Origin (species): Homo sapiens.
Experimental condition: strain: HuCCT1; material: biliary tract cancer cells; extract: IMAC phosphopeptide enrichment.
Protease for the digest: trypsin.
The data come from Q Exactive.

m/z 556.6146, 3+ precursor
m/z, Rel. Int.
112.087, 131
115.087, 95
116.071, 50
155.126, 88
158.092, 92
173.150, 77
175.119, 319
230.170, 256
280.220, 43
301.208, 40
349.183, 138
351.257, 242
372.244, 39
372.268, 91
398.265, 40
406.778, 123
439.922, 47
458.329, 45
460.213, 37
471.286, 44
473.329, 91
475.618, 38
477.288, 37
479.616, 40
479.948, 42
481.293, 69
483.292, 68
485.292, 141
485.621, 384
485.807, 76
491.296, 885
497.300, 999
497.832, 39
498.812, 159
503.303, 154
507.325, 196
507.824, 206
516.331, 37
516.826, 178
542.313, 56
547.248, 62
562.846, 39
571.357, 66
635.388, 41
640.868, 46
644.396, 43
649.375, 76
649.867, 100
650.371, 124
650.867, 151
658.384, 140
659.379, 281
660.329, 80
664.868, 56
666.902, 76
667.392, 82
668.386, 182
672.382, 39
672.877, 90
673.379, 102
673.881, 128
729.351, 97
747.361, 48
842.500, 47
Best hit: (tmt)-K(tmt)RS(ph)ISESS(ph)R
Conf.: 45%
Close rivals: (tmt)-K(tmt)RS(ph)IS(ph)ESSR (confidence 30%); (tmt)-K(tmt)RS(ph)ISES(ph)SR (confidence 15%)
The doubt is over which residue is modified.
Protein match: Pinin (PNN, Q9H307)
Position in protein: 688-696
Taxon: Homo sapiens
Assignments under the best match:
mz,ion
112.087,imm. R-NH3
158.092,y1-NH3+
175.119,y1+
230.170,intact tag
372.268,b2++
406.778,b3-H3PO4++
460.213,y4-H3PO4+
503.303,b4-H2O++
547.248,y5-H3PO4+
571.357,b6-H3PO4++
660.329,y6-H3PO4+
747.361,b8++